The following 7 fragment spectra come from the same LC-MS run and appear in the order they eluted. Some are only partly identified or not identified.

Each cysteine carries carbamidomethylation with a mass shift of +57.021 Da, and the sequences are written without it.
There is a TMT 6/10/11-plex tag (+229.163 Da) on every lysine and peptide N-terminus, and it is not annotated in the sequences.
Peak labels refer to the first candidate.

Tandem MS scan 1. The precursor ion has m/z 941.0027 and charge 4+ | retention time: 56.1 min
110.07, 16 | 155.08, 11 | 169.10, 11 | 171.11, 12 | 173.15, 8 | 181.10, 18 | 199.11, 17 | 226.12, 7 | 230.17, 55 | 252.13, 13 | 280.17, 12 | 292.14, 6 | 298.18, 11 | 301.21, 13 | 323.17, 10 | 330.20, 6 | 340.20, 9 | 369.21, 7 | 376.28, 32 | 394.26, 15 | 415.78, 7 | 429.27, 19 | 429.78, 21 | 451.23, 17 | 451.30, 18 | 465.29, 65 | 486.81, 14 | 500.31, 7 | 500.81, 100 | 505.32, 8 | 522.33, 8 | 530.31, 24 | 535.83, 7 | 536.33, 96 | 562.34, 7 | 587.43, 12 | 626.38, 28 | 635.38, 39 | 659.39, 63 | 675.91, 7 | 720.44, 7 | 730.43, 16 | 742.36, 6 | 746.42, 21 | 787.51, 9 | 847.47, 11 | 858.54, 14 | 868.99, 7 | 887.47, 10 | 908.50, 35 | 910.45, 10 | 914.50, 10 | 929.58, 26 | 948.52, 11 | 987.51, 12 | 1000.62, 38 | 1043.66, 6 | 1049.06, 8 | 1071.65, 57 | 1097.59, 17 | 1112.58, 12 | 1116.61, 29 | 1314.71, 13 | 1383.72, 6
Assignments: {"376.28": "y_1+ +K", "505.32": "y_2+ +E", "562.34": "y_3+ +G", "659.39": "y_4+ +P", "330.20": "y_4++", "746.42": "y_5+ +S", "847.47": "y_6+ +T", "948.52": "y_7+ +T", "1116.61": "y_9+ +PA", "1314.71": "y_11+ +PT", "742.36": "y_20+++", "587.43": "b_1+ +K", "787.51": "b_3+ +AE", "394.26": "b_3++", "858.54": "b_4+ +A", "429.78": "b_4++", "929.58": "b_5+ +A", "465.29": "b_5++", "1000.62": "b_6+ +A", "500.81": "b_6++", "1071.65": "b_7+ +A", "536.33": "b_7++", "635.38": "b_9++ +PT", "720.44": "b_11++ +VA", "1383.72": "y_12-H3PO4+", "887.47": "y_16-H3PO4++", "1112.58": "y_21-H3PO4++", "626.38": "b_9-H2O++", "675.91": "b_10-H2O++", "1043.66": "a_7+", "155.08": "internal PG", "169.10": "internal AP", "171.11": "internal VA", "181.10": "internal PT-H2O", "199.11": "internal PT", "226.12": "internal QP", "252.13": "internal PGP", "280.17": "internal PTV-H2O", "292.14": "internal PGH", "298.18": "internal PTV", "323.17": "internal APGP", "369.21": "internal APTV", "451.23": "internal PGPAQ", "110.07": "imm. H", "230.17": "intact tag"}
Likeliest peptide: KAEAAAAPTVAPGPAQPGHVS[Phospho]PTPATTSPGEK
Probability: 0.95
Error: +0.3 ppm
From protein: Numb-like protein (NUMBL, Q9Y6R0)
Measured neutral mass: 3759.982 Da

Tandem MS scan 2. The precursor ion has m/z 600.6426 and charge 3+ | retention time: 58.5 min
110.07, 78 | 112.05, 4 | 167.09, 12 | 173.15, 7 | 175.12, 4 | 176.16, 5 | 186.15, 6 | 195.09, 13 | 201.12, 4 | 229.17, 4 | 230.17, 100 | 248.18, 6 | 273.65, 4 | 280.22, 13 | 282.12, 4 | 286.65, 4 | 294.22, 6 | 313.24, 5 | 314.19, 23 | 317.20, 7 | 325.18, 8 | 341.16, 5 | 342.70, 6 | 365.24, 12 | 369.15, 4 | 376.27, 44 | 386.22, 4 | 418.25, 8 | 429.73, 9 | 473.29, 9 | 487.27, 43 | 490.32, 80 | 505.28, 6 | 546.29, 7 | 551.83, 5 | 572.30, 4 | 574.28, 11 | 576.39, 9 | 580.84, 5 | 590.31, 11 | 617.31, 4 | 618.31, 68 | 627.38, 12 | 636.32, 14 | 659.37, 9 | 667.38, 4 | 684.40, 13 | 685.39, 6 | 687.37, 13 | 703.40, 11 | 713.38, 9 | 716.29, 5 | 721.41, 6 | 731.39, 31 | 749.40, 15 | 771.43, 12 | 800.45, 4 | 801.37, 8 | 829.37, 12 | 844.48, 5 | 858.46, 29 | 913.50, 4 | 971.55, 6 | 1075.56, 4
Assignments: {"376.27": "y_1+ +K", "490.32": "y_2+ +N", "627.38": "y_3+ +H", "314.19": "y_3++", "684.40": "y_4+ +G", "342.70": "y_4++", "771.43": "y_5+ +S", "386.22": "y_5++", "858.46": "y_6+ +S", "429.73": "y_6++", "971.55": "y_7+ +I", "317.20": "b_1+ +S", "418.25": "b_2+ +T", "716.29": "b_4+ +S[Phospho]M", "829.37": "b_5+ +L", "473.29": "y_2-NH3+", "487.27": "b_3-H3PO4+", "618.31": "b_4-H3PO4+", "731.39": "b_5-H3PO4+", "844.48": "b_6-H3PO4+", "1075.56": "b_9-H3PO4+", "801.37": "a_5+", "167.09": "internal GH-CO", "195.09": "internal GH", "201.12": "internal IS", "282.12": "internal SGH", "369.15": "internal SSGH", "110.07": "imm. H", "230.17": "intact tag"}
Likeliest peptide: STS[Phospho]MLISSGHNK
Probability: 0.98
Error: +0.3 ppm
From protein: DmX-like protein 1 (DMXL1, Q9Y485)
Measured neutral mass: 1798.906 Da

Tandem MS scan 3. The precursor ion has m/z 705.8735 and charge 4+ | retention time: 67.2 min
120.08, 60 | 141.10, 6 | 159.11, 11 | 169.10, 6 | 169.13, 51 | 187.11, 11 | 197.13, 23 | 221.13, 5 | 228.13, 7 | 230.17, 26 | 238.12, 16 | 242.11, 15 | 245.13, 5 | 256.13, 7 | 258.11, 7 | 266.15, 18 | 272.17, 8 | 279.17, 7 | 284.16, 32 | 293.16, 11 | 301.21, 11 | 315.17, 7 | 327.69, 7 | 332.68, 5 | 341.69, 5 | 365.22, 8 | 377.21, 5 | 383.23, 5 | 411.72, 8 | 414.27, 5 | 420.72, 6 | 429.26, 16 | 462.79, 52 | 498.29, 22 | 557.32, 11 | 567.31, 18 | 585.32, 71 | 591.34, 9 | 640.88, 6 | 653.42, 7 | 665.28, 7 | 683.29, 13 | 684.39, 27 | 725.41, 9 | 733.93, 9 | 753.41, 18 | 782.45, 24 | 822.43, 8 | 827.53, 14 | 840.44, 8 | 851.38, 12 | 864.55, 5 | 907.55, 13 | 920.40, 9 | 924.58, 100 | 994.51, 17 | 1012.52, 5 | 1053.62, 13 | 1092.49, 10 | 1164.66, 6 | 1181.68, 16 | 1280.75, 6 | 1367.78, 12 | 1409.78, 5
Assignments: {"272.17": "y_2+ +PR", "827.53": "y_5+ +PTK", "414.27": "y_5++", "924.58": "y_6+ +P", "462.79": "y_6++", "1053.62": "y_7+ +E", "1181.68": "y_8+ +Q", "591.34": "y_8++", "1280.75": "y_9+ +V", "640.88": "y_9++", "1367.78": "y_10+ +S", "684.39": "y_10++", "733.93": "y_11++ +V", "782.45": "y_12++ +P", "301.21": "b_1+ +A", "429.26": "b_2+ +Q", "683.29": "b_4+ +S[Phospho]S", "851.38": "b_6+ +PA", "907.55": "y_6-NH3+", "1164.66": "y_8-NH3+", "725.41": "y_11-NH3++", "498.29": "b_3-H3PO4+", "585.32": "b_4-H3PO4+", "665.28": "b_4-H2O+", "753.41": "b_6-H3PO4+", "840.44": "b_7-H3PO4+", "920.40": "b_7-H2O+", "1012.52": "b_9-H3PO4+", "1092.49": "b_9-H2O+", "141.10": "internal PA-CO", "159.11": "internal VS-CO", "169.10": "internal PA", "169.13": "internal PV-CO", "187.11": "internal VS", "197.13": "internal PV", "228.13": "internal VQ", "238.12": "internal SPA-H2O", "245.13": "internal FP", "256.13": "internal SPA", "258.11": "internal QE", "266.15": "internal PVS-H2O", "284.16": "internal PVS", "315.17": "internal SVQ", "383.23": "internal PVSV", "653.42": "internal PPTK", "120.08": "imm. F", "230.17": "intact tag"}
Likeliest peptide: AQS[Phospho]SPASATFPVSVQEPPTKPR
Probability: 0.80
Not ruled out: AQSS[Phospho]PASATFPVSVQEPPTKPR (0.15)
From protein: Histone deacetylase 4 (HDAC4, P56524)
Measured neutral mass: 2819.465 Da

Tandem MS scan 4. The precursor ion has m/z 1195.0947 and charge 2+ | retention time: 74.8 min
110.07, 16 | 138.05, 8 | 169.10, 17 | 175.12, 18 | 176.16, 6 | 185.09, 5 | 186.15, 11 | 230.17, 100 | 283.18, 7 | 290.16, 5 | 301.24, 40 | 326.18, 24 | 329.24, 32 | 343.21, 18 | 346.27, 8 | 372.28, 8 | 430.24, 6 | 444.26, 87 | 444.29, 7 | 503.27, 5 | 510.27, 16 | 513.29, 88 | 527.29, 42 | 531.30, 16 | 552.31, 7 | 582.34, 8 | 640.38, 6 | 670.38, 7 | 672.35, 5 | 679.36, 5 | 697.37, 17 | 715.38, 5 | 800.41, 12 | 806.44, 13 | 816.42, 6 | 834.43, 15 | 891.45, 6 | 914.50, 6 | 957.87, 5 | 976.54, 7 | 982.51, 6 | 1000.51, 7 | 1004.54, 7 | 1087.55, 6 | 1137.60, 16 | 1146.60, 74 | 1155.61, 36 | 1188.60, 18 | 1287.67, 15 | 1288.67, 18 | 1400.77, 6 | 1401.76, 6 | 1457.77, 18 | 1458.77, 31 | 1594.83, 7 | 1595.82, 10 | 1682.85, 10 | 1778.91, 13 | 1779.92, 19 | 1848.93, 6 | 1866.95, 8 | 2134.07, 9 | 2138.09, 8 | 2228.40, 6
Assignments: {"175.12": "y_1+ +R", "343.21": "y_3+ +PA", "430.24": "y_4+ +S", "527.29": "y_5+ +P", "640.38": "y_6+ +I", "800.41": "y_7+ +C", "1000.51": "y_9+ +SL", "1087.55": "y_10+ +S", "1188.60": "y_11+ +T", "1287.67": "y_12+ +V", "1400.77": "y_13+ +L", "1457.77": "y_14+ +G", "1594.83": "y_15+ +H", "1778.91": "y_17+ +PS", "329.24": "b_1+ +V", "444.26": "b_2+ +D", "326.18": "y_3-NH3+", "510.27": "y_5-NH3+", "982.51": "y_9-H2O+", "513.29": "b_3-H3PO4+", "697.37": "b_5-H3PO4+", "834.43": "b_6-H3PO4+", "891.45": "b_7-H3PO4+", "1004.54": "b_8-H3PO4+", "301.24": "a_1+", "169.10": "internal PA", "185.09": "internal PS", "110.07": "imm. H", "230.17": "intact tag", "1288.67": "y_12+ iso1", "1458.77": "y_14+ iso1", "1779.92": "y_17+ iso1"}
Likeliest peptide: VDS[Phospho]PSHGLVTSSLCIPSPAR
Probability: 0.90
Not ruled out: VDSPS[Phospho]HGLVTSSLCIPSPAR (0.05)
Error: +1.5 ppm
From protein: Death domain-associated protein 6 (DAXX, Q9UER7)
Measured neutral mass: 2388.175 Da

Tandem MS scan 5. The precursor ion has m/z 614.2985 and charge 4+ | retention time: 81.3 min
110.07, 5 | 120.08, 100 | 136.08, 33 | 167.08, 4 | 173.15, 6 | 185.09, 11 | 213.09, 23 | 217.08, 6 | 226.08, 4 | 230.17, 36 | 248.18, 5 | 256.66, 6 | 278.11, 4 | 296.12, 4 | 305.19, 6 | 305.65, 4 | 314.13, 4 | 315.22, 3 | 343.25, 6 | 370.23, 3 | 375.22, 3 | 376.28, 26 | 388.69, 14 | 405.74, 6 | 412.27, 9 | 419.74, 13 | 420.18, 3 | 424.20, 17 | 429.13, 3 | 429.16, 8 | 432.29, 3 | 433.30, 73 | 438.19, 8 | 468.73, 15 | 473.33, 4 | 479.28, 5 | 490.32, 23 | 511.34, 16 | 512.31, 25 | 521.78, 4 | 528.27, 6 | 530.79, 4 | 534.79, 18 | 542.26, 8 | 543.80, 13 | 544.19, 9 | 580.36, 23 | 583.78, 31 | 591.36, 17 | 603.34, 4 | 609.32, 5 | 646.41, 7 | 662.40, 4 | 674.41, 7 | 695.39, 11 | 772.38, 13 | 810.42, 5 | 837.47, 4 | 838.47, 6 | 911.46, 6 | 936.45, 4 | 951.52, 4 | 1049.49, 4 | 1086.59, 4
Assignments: {"376.28": "y_1+ +K", "433.30": "y_2+ +G", "580.36": "y_3+ +F", "695.39": "y_4+ +D", "810.42": "y_5+ +D", "911.46": "y_6+ +T", "305.65": "b_3++ +RGS[Phospho]", "936.45": "b_7+", "468.73": "b_7++", "542.26": "b_8++ +F", "512.31": "b_3-H3PO4+", "256.66": "b_3-H3PO4++", "305.19": "b_4-H3PO4++", "388.69": "b_5-H2O++", "424.20": "b_6-H2O++", "838.47": "b_7-H3PO4+", "419.74": "b_7-H3PO4++", "1086.59": "b_9-H3PO4+", "543.80": "b_9-H3PO4++", "583.78": "b_9-H2O++", "167.08": "internal PS-H2O", "185.09": "internal PS", "213.09": "internal PD", "217.08": "internal DT", "296.12": "internal PDT-H2O", "314.13": "internal PDT", "429.16": "internal PDTD", "544.19": "internal PDTDD", "120.08": "imm. F", "230.17": "intact tag"}
Likeliest peptide: RGS[Phospho]PSAAFTFPDTDDFGK
Probability: 0.99
Error: -0.9 ppm
From protein: Tetratricopeptide repeat protein 7A (TTC7A, Q9ULT0)
Measured neutral mass: 2453.165 Da

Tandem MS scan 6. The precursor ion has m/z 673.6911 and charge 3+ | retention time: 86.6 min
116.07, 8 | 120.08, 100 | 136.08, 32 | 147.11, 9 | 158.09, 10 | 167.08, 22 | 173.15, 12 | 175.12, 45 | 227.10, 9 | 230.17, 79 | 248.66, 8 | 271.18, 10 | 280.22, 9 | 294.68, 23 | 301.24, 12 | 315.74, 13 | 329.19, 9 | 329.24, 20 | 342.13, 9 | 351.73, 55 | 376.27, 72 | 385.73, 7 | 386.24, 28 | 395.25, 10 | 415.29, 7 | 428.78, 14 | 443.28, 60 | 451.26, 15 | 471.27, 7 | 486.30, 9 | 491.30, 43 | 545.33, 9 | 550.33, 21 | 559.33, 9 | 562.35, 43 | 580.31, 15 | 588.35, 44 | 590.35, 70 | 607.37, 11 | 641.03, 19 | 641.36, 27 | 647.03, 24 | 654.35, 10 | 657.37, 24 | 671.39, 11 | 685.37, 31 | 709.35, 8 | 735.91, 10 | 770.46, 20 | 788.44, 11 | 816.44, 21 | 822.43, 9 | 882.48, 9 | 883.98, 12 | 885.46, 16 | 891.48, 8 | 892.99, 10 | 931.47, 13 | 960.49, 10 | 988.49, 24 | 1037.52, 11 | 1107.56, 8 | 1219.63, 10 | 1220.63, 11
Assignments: {"175.12": "y_1+ +R", "451.26": "y_3+ +YL", "580.31": "y_4+ +E", "709.35": "y_5+ +E", "822.43": "y_6+ +L", "1037.52": "y_8+ +SQ", "351.73": "b_2++ +KD", "158.09": "y_1-NH3+", "271.18": "y_2-NH3+", "1219.63": "y_10-H3PO4+", "386.24": "b_3-H3PO4++", "486.30": "b_5-H3PO4++", "550.33": "b_6-H3PO4++", "671.39": "b_8-H3PO4++", "735.91": "b_9-H3PO4++", "641.03": "precursor-H3PO4+++", "136.08": "imm. Y", "230.17": "intact tag", "641.36": "precursor-H3PO4+++ iso1", "1220.63": "y_10-H3PO4+ iso1"}
Likeliest peptide: KDS[Phospho]LSQLEEYLR
Probability: 0.95
Not ruled out: KDSLS[Phospho]QLEEYLR (0.05)
Error: +1.2 ppm
From protein: Katanin-interacting protein (KATNIP, O60303)
Measured neutral mass: 2018.051 Da

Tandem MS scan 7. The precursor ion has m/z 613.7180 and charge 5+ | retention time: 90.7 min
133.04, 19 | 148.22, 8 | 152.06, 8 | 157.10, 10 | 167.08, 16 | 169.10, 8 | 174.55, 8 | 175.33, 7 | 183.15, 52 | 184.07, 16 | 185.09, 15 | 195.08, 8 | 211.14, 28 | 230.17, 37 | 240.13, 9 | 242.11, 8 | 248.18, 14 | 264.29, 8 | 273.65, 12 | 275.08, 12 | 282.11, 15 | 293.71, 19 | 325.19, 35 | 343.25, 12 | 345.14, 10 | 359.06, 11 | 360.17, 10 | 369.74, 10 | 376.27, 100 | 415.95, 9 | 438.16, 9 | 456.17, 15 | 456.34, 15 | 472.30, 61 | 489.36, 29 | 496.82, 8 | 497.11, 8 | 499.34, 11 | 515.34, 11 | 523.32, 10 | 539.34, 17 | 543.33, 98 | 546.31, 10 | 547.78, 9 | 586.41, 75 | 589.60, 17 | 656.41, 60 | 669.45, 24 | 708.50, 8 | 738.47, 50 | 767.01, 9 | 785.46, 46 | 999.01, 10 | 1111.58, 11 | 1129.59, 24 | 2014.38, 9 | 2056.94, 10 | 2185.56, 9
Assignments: {"376.27": "y_1+ +K", "489.36": "y_2+ +I", "586.41": "y_3+ +P", "293.71": "y_3++", "343.25": "b_1+ +L", "472.30": "b_2+ +E", "543.33": "b_3+ +A", "656.41": "b_4+ +I", "785.46": "b_5+ +E", "1129.59": "b_8+ +TQD", "669.45": "y_4-H3PO4+", "1111.58": "b_8-H2O+", "515.34": "a_3+", "157.10": "internal PS-CO", "167.08": "internal PS-H2O", "183.15": "internal LP-CO", "185.09": "internal PS", "211.14": "internal LP", "275.08": "internal NC", "325.19": "internal PLN", "345.14": "internal TQD", "133.04": "imm. C(cam)", "230.17": "intact tag"}
Likeliest peptide: LEAIETQDPSLGCGLPLNCT[Phospho]PIK
Probability: 0.85
Error: +3.5 ppm
From protein: Histone chaperone ASF1B (ASF1B, Q9NVP2)
Measured neutral mass: 3063.554 Da

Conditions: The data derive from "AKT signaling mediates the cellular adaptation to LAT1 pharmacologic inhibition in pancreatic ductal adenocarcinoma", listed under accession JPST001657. The specimen is from Homo sapiens. Proteins were digested with trypsin. Data acquired on Q Exactive.